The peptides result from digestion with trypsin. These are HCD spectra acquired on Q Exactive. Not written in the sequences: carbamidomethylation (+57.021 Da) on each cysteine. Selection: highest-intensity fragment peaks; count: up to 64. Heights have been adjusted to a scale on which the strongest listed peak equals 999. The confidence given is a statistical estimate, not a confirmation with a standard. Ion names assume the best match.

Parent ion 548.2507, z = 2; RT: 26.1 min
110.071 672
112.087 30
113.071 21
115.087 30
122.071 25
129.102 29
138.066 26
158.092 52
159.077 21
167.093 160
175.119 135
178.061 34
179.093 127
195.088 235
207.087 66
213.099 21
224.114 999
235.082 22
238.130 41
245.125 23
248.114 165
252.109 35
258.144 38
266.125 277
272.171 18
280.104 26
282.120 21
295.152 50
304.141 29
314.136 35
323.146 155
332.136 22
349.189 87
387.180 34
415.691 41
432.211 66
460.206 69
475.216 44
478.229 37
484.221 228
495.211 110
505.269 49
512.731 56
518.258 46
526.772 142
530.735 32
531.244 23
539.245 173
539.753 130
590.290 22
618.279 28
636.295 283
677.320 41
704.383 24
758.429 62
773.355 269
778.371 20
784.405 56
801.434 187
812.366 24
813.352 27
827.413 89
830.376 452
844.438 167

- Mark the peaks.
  {"175.12": "y1", "478.23": "y4", "636.30": "y6", "773.36": "y7", "387.18": "y7++", "830.38": "y8", "415.69": "y8++", "484.22": "y9++", "512.73": "y10++", "266.13": "b3", "323.15": "b4", "460.21": "b5", "618.28": "b7", "158.09": "y1-NH3", "245.13": "y2-NH3", "812.37": "y8-H2O", "813.35": "y8-NH3", "475.22": "y9-H2O++", "248.11": "b3-H2O", "238.13": "a3", "295.15": "a4", "432.21": "a5", "539.25": "parent-H2O++", "159.08": "int SA", "167.09": "int GH-CO", "195.09": "int GH", "252.11": "int GHG", "282.12": "int GHS", "110.07": "immonium H", "112.09": "immonium R-NH3"}

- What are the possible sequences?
  AGHGHSAESSR (confidence 0.99)

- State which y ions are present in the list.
  y1, y4, y6, y7, y8, y9 and y10.

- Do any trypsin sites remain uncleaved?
  Zero missed sites.